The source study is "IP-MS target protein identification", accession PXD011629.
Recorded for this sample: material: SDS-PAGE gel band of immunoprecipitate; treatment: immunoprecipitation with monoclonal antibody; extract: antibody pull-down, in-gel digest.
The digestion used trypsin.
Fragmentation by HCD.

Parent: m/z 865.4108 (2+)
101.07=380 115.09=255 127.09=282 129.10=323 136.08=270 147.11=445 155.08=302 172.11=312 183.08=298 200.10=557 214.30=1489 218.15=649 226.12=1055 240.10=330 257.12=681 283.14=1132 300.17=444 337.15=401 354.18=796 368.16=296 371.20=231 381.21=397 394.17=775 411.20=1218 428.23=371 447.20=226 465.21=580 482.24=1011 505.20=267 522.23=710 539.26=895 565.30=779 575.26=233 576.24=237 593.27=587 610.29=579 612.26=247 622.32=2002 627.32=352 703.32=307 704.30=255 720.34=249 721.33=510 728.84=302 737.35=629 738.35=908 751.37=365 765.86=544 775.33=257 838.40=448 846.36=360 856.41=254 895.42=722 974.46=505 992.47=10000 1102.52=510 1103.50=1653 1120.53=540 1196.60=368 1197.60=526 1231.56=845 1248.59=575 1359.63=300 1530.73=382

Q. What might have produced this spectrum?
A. AQGPQQQPGSEGPSYAK (prob. 99%)

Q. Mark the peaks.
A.
| m/z | ion |
|---|---|
| 101.07 | immonium Q |
| 127.09 | int(GP-CO) |
| 129.10 | y1-H2O |
| 136.08 | immonium Y |
| 147.11 | y1 |
| 155.08 | int(GP) |
| 172.11 | a2 |
| 183.08 | b2-NH3 |
| 200.10 | b2 |
| 218.15 | y2 |
| 226.12 | int(PQ) |
| 240.10 | b3-NH3 |
| 257.12 | b3 |
| 283.14 | int(QGP) |
| 337.15 | b4-NH3 |
| 354.18 | b4 |
| 381.21 | y3 |
| 411.20 | int(QGPQ) |
| 465.21 | b5-NH3 |
| 482.24 | b5 |
| 565.30 | y5 |
| 593.27 | b6-NH3 |
| 610.29 | b6 |
| 622.32 | y6 |
| 720.34 | b7-H2O |
| 721.33 | b7-NH3 |
| 728.84 | y14-NH3^2 |
| 737.35 | y14^2 |
| 738.35 | b7 |
| 751.37 | y7 |
| 765.86 | y15^2 |
| 838.40 | y8 |
| 856.41 | prec-H2O^2 |
| 895.42 | y9 |
| 974.46 | y10-H2O |
| 992.47 | y10 |
| 1102.52 | y11-H2O |
| 1103.50 | y11-NH3 |
| 1120.53 | y11 |
| 1231.56 | y12-NH3 |
| 1248.59 | y12 |
| 1359.63 | y13-NH3 |
| 1530.73 | y15 |

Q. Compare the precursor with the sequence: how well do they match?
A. The mass error is +0.2 ppm, as the calculated m/z is 865.4106.

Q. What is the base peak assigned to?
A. For m/z 992.47, the assignment is y10: the last 10 residues (PGSEGPSYAK), charge 1+.

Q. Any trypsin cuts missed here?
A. Zero missed sites.

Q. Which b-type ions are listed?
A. b2, b3, b4, b5, b6 and b7.